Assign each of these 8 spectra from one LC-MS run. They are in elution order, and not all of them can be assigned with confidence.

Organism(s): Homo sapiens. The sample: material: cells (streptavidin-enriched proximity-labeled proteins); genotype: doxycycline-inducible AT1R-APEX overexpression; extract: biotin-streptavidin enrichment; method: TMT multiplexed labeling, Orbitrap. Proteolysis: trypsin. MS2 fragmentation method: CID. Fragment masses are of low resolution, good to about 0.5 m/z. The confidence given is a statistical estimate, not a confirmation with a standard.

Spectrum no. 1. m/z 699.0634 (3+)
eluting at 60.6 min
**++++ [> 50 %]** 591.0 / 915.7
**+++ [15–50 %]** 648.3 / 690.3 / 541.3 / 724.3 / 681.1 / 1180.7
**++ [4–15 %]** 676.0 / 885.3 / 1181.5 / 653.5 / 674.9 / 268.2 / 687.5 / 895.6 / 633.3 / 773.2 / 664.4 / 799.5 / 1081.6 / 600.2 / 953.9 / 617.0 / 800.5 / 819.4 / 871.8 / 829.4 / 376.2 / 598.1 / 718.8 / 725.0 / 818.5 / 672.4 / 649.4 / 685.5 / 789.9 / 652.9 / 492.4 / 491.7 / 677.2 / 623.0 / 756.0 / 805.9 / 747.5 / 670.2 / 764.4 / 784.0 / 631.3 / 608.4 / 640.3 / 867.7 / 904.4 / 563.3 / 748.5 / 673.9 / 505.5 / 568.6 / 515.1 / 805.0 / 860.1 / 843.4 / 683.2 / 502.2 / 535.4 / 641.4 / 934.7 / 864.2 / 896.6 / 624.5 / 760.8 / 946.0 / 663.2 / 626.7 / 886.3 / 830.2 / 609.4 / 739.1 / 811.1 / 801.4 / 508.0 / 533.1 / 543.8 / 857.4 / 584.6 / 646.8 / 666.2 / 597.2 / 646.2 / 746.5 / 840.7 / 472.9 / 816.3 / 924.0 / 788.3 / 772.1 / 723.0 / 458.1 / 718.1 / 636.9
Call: (+229.16)-ASPSPTDPVVPAVPIGPPPA (probable, 90%)
Modified residues: a TMT 6/10/11-plex tag on the N-terminus
From protein: Pyruvate carboxylase, mitochondrial (PC, P11498)
Peak labels: b9^2+ at 541.3 | b10^2+ at 591.0 | y7 at 648.3 | y7 13C at 649.4 | b12^2+ at 674.9 | b13^2+ at 724.3 | y8 at 747.5 | b14^2+ at 773.2 | y9 at 818.5 | b15^2+ at 829.4 | b7 at 885.3 | b7 13C at 886.3 | y10 at 915.7 | b9 at 1081.6 | b10 at 1180.7 | b10 13C at 1181.5

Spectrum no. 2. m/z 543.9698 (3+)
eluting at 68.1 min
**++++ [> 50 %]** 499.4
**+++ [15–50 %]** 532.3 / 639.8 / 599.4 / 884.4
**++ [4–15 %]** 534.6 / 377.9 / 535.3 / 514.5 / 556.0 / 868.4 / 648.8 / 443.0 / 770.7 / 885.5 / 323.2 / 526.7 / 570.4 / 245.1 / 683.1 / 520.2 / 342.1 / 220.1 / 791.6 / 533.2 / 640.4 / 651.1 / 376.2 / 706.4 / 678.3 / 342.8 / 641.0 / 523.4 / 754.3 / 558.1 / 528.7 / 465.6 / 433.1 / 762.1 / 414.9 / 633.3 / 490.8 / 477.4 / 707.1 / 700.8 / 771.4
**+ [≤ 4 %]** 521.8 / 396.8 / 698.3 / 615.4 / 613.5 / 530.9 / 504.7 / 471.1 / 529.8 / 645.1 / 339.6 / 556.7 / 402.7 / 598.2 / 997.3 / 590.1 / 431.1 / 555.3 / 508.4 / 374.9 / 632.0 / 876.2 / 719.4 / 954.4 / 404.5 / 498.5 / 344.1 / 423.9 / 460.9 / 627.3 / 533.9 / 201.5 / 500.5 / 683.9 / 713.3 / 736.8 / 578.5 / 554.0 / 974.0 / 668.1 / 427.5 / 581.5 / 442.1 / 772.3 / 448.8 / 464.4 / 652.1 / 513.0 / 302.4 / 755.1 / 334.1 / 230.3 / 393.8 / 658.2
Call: (+229.16)-IGGILANELSVDEA (probable, 90%)
Modified residues: a TMT 6/10/11-plex tag on the N-terminus
Peak labels: y3 at 334.1 | b6^2+ at 377.9 | y4 at 433.1 | b8^2+ at 499.4 | y5 at 520.2 | b9^2+ at 556.0 | b4 at 570.4 | b10^2+ at 599.4 | y6 at 633.3 | b11-18^2+ at 639.8 | b11^2+ at 648.8 | b13^2+ at 770.7 | b7 at 868.4 | y8 at 876.2

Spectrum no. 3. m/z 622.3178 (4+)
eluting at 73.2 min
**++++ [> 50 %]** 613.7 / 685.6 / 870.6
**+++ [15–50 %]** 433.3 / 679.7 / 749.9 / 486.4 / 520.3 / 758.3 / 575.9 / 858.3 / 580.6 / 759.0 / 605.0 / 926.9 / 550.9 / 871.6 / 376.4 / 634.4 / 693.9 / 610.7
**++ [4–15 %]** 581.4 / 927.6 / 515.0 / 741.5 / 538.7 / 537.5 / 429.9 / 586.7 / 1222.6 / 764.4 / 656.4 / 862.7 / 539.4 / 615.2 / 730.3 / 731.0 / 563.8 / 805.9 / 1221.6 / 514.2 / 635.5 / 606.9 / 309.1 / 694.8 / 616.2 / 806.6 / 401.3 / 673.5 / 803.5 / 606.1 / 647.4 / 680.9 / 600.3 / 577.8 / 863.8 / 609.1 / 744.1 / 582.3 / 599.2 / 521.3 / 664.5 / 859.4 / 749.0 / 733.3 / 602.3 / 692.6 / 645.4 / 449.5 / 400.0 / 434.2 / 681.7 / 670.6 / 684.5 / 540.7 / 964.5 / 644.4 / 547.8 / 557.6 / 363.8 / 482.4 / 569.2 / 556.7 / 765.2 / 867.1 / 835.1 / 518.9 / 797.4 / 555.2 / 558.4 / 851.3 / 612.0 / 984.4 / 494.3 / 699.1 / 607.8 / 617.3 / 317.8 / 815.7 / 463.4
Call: (+229.16)-VAGTGEGGLEEMVEELNSGK(+229.16), carrying a sodium ion in place of a proton (+21.982 Da) at an undetermined site (probable, 90%)
From protein: Drebrin-like protein (DBNL, Q9UJU6)
Peak labels: y1 at 376.4 | y2 at 433.3 | y2 13C at 434.2 | y3 at 520.3 | y3 13C at 521.3 | b10^2+ at 550.9 | y4 at 634.4 | y10^2+ at 693.9 | y11^2+ at 758.3 | b14^2+ or y12-18^2+ at 805.9 | b15^2+ at 870.6 | b16^2+ at 926.9

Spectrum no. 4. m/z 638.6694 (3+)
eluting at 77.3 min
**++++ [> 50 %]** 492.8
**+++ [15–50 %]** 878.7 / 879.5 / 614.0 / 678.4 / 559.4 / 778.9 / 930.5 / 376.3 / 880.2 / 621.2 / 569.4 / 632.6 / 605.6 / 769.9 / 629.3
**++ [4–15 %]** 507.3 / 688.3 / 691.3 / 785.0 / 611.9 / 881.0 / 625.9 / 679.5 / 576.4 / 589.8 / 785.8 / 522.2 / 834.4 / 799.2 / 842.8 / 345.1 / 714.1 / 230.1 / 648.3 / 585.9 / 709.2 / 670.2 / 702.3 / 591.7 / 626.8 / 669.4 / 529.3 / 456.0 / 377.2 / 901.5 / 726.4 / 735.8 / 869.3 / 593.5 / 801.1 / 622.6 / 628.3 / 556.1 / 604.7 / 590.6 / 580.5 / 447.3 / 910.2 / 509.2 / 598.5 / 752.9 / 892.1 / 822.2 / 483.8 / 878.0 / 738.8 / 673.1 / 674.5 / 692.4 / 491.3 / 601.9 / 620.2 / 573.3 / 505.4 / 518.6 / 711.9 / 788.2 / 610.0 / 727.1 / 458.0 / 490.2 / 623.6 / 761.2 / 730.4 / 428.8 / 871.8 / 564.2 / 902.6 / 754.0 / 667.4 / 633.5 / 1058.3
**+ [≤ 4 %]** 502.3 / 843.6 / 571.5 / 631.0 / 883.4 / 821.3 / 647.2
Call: (+229.16)-DVDEIEAWISEK(+229.16) plus a sodium ion in place of a proton (+21.982 Da), site not determined (probable, 90%)
From protein: Spectrin alpha chain, non-erythrocytic 1 (SPTAN1, Q13813)
Peak labels: b1 at 345.1 | y1 at 376.3 | y1 13C at 377.2 | y6^2+ at 492.8 | b3 at 559.4 | y8^2+ at 614.0 | y9^2+ at 678.4 | b4 at 688.3 | b11^2+ at 769.9 | b6 at 930.5

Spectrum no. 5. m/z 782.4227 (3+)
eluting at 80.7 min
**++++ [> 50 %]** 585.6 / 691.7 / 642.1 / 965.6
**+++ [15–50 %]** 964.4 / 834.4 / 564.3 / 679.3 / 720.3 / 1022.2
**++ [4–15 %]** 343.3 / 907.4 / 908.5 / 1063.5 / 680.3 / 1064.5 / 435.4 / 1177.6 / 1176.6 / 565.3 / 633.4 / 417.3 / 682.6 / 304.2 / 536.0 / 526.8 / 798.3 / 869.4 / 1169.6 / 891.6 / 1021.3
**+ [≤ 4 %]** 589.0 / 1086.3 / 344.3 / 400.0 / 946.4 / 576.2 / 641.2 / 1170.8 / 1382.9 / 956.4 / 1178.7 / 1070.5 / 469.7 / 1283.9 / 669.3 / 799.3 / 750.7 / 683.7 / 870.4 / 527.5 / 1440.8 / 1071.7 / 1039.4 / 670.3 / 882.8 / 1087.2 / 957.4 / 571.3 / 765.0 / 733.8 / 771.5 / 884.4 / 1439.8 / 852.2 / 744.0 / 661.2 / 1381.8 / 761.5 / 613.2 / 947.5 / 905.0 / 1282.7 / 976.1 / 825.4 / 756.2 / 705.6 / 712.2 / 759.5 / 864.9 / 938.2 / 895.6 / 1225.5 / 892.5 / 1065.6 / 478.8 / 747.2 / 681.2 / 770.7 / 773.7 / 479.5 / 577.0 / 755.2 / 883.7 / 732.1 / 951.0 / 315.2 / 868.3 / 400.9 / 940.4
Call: (+229.16)-IPTGAEASNVLVGEVDFLER (confident, 99%)
Modified residues: a TMT 6/10/11-plex tag on the N-terminus
From protein: Sodium bicarbonate cotransporter 3 (SLC4A7, Q9Y6M7)
Peak labels: y2 at 304.2 | b1 at 343.3 | y3 at 417.3 | y4 at 564.3 | y4 13C at 565.3 | b10^2+ at 585.6 | b11^2+ at 642.1 | b5 at 669.3 | y5 at 679.3 | y5 13C at 680.3 | b12^2+ at 691.7 | b13^2+ at 720.3 | b6 at 798.3 | b6 13C at 799.3 | b15^2+ at 834.4 | b7 at 869.4 | b7 13C at 870.4 | b16^2+ at 891.6 | y7 at 907.4 | y8-18 at 946.4 | y8-18 13C at 947.5 | y8 at 964.4 | y9 at 1063.5 | y9 13C at 1064.5 | b9 at 1070.5 | b10 at 1169.6 | b10 13C at 1170.8 | y10 at 1176.6

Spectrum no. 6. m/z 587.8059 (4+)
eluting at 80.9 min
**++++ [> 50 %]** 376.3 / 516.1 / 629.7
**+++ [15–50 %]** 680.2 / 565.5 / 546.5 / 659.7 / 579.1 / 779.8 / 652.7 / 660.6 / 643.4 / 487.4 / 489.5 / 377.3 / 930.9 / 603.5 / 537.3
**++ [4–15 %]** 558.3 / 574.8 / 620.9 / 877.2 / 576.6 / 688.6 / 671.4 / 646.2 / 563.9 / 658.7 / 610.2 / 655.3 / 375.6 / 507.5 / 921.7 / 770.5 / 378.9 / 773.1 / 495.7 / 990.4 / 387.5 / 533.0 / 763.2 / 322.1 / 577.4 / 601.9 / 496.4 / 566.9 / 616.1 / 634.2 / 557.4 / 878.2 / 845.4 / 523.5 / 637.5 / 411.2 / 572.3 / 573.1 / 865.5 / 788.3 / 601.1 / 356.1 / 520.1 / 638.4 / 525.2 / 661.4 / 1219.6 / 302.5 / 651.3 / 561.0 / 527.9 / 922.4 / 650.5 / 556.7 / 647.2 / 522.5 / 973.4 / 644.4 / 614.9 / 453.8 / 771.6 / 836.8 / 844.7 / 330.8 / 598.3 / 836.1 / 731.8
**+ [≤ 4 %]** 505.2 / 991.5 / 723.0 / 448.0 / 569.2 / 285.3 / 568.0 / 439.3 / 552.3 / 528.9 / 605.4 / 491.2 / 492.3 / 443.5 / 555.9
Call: EDEMEENLTQVGSILGNLK(+229.16) (probable, 90%)
Modified residues: a TMT 6/10/11-plex tag on K19
From protein: Synaptosomal-associated protein 23 (SNAP23, O00161)
Peak labels: y1 at 376.3 | y1 13C at 377.3 | y7^2+ or b4-18 at 487.4 | y2 at 489.5 | b4 at 505.2 | y8^2+ at 516.1 | b9-18^2+ at 537.3 | b9^2+ at 546.5 | y9^2+ at 565.5 | y3 at 603.5 | b10^2+ at 610.2 | y10^2+ at 629.7 | y4-17 at 643.4 | y4-17 13C at 644.4 | b11^2+ at 659.7 | y4 at 660.6 | y4 13C at 661.4 | y11^2+ at 680.2 | b12^2+ at 688.6 | b17-18^2+ at 921.7 | b17^2+ at 930.9 | b8-17 at 973.4 | b8 at 990.4 | b8 13C at 991.5 | b10 at 1219.6

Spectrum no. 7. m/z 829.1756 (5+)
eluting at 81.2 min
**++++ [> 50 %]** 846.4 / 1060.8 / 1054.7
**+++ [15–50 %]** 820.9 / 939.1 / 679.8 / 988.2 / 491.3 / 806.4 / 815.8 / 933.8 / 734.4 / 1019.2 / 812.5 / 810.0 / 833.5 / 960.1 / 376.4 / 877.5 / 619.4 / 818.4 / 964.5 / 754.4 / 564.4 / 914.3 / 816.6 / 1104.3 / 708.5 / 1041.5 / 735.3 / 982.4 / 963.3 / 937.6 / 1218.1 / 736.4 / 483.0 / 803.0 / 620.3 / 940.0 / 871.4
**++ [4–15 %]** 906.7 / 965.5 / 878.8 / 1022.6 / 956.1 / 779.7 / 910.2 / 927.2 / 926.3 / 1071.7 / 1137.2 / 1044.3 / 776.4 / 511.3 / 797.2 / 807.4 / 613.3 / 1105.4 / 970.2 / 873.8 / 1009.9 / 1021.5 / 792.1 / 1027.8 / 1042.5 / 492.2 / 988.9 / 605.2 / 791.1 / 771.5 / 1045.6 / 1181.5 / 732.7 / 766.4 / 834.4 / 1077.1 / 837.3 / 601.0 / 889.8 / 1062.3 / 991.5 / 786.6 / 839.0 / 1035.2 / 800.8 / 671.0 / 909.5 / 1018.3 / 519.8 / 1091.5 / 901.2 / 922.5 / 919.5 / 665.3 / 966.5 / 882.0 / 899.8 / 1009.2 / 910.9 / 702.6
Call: (+229.16)-IFDEVMGC(+57.02)FSDS(+79.97)PPQSPTFPEAGHTSLYDEDK(+229.16) (possible, 45%); alternatively (+229.16)-IFDEVMGC(+57.02)FSDSPPQS(+79.97)PTFPEAGHTSLYDEDK(+229.16) (unlikely, 35%); alternatively (+229.16)-IFDEVMGC(+57.02)FS(+79.97)DSPPQSPTFPEAGHTSLYDEDK(+229.16) (unlikely, 5%)
Same sequence; the site is what is uncertain.
From protein: Acetyl-CoA carboxylase 1 (ACACA, Q13085)
Peak labels, assuming the first: y1 at 376.4 | y2 at 491.3 | y2 13C at 492.2 | y16^3+ at 679.8 | b4 at 734.4 | y20^3+ at 815.8 | b5 at 833.5 | b5 13C at 834.4 | y14^2+ at 919.5 | y23^3+ at 939.1 | b6 at 964.5 | b6 13C at 965.5 | y15^2+ at 970.2 | y24^3+ at 988.2 | b7 at 1021.5 | y17^2+ at 1062.3

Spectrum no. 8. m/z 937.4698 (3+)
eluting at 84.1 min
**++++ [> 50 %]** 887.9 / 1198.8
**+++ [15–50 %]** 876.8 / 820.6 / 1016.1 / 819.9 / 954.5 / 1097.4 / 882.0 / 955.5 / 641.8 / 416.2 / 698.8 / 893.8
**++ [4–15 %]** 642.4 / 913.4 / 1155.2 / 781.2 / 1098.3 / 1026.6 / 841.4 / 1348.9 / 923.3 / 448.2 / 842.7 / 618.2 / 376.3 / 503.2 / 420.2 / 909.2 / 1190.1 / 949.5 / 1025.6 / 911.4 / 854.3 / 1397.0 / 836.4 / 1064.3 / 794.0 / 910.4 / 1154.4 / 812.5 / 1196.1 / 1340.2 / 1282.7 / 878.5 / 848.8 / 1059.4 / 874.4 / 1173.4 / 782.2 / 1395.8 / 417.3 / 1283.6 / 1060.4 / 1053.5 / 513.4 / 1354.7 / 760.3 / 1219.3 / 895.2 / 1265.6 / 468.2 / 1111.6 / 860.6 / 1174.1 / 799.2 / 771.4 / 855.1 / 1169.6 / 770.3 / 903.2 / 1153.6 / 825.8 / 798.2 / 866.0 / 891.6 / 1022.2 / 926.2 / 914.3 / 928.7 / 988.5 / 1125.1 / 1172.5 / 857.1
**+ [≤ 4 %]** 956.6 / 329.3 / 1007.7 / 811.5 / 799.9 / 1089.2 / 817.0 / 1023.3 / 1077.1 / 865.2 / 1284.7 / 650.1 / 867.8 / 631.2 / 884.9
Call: (+229.16)-VEQIAAIAQELNELDYYDSPSVN (probable, 90%)
Modified residues: a TMT 6/10/11-plex tag on the N-terminus
From protein: Alpha-actinin-1 (ACTN1, P12814)
Peak labels: b1 at 329.3 | y4 at 416.2 | y4 13C at 417.3 | y5 at 503.2 | y6 at 618.2 | b10^2+ at 641.8 | b11^2+ at 698.8 | b5 at 770.3 | y7 at 781.2 | y7 13C at 782.2 | b13^2+ at 819.9 | b6 at 841.4 | b14^2+ at 876.8 | b7 at 954.5 | b7 13C at 955.5 | b8 at 1025.6 | y9 at 1059.4 | b17^2+ at 1097.4 | b9 at 1153.6 | y10 at 1172.5 | b10 at 1282.7 | b10 13C at 1283.6 | b11 at 1395.8